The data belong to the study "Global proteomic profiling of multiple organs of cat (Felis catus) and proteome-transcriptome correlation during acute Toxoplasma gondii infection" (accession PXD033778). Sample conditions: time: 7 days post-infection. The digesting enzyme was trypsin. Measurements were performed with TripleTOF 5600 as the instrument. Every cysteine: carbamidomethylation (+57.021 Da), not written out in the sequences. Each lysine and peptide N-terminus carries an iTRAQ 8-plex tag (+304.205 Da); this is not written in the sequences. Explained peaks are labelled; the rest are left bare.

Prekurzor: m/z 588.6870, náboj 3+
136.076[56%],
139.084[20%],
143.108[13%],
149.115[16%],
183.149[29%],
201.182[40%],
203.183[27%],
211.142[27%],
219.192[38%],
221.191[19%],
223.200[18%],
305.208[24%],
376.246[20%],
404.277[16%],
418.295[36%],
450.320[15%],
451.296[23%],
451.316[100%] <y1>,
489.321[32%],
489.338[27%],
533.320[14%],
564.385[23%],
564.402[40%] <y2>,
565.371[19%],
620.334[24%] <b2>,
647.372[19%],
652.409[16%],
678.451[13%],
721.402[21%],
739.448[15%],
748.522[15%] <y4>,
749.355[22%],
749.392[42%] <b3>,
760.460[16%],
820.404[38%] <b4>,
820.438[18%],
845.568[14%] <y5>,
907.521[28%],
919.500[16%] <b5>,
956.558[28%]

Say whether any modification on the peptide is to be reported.
No, there is none to report.

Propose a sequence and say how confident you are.
WEEAVPLALK (prob. 99%)

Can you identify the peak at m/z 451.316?
The ion y1 accounts for m/z 451.316: the last residue (K), charge 1+.

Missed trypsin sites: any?
Zero.

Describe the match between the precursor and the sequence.
Expected m/z 588.6887; deviation -2.9 ppm.

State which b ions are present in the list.
b2, b3, b4 and b5.